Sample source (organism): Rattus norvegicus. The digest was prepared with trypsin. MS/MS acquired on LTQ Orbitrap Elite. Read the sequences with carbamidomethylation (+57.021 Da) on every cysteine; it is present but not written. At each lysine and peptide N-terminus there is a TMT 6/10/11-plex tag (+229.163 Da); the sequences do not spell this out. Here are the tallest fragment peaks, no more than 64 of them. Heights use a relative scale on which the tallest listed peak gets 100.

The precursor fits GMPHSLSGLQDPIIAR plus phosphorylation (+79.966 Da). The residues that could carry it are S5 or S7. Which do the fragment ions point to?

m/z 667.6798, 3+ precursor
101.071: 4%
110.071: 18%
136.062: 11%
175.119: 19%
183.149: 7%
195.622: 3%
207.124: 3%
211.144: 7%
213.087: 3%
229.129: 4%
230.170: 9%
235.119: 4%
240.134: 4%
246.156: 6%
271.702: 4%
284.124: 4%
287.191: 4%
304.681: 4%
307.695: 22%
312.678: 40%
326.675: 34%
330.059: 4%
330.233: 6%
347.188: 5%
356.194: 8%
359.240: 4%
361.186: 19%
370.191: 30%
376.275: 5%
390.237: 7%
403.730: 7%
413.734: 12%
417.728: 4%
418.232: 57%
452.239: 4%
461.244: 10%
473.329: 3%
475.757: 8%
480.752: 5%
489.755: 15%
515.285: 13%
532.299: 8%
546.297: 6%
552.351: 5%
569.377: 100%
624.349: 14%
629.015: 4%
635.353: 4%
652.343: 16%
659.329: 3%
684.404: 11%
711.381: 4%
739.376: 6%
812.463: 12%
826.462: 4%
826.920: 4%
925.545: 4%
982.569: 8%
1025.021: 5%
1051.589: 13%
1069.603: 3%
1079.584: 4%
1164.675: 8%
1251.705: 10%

The peptide is GMPHSLS[Phospho]GLQDPIIAR; the site is S7. What is seen for b5++ at 370.191 and b5 at 739.376 fits S7 and does not fit S5.

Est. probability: 95%
Ions assigned: 175.119 = y1; 246.156 = y2; 359.240 = y3; 569.377 = y5; 684.404 = y6; 812.463 = y7; 925.545 = y8; 982.569 = y9; 287.191 = b1; 418.232 = b2; 515.285 = b3; 652.343 = b4; 326.675 = b4++; 739.376 = b5; 370.191 = b5++; 229.129 = y2-NH3; 552.351 = y5-NH3; 1051.589 = y10-H3PO4; 1164.675 = y11-H3PO4; 1251.705 = y12-H3PO4; 361.186 = b5-H2O++; 417.728 = b6-H2O++; 461.244 = b7-H3PO4++; 489.755 = b8-H3PO4++; 546.297 = b9-H3PO4++; 390.237 = a2; 624.349 = a4; 711.381 = a5; 183.149 = PI-CO internal; 207.124 = PH-CO internal; 211.144 = PI internal; 213.087 = DP internal; 235.119 = PH internal; 101.071 = immonium Q; 110.071 = immonium H; 230.170 = intact tag